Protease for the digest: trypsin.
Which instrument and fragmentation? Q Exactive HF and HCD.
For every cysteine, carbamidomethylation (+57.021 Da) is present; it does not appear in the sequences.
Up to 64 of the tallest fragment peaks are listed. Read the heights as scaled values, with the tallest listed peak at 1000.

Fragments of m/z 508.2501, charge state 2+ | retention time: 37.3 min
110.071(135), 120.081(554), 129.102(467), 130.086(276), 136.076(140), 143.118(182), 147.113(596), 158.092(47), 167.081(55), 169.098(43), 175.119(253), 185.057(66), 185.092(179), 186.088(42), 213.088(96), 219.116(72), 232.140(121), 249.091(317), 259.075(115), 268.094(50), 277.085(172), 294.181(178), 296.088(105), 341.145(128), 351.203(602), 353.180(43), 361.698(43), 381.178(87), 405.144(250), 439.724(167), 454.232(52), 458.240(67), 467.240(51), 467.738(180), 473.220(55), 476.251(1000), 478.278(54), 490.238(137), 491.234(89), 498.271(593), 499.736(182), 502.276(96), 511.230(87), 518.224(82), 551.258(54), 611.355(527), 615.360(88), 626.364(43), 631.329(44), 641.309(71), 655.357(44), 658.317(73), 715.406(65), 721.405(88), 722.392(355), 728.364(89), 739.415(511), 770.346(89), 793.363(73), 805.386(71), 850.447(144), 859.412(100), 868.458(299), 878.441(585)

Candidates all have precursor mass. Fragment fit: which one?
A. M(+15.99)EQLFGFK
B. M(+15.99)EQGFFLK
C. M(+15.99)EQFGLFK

A
How many b and y ions match? 10 for A, 6 for B and 7 for C.

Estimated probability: 0.99
Matched peaks: imm. F = 120.081; y1-18 = 129.102; y1-17 = 130.086; y1 = 147.113; b2-64 = 213.088; a2 = 249.091; b2-18 = 259.075; b2 = 277.085; y2 = 294.181; b3-64 = 341.145; y3 = 351.203; y6-17(2+) = 361.698; b3 = 405.144; b4-64 = 454.232; precursor-64(2+) = 476.251; y4 = 498.271; precursor-17(2+) = 499.736; b4 = 518.224; y5 = 611.355; b6-64 = 658.317; y6-17 = 722.392; y6 = 739.415; b7-64 = 805.386; y7-18 = 850.447; y7 = 868.458
Another precursor seems to contribute: HEMLPANLLQAQR, charge 3, m/z 507.61; its peaks: y1 = 175.119; y4 = 502.276; b4 = 511.230; y5 = 615.360; b7 = 793.363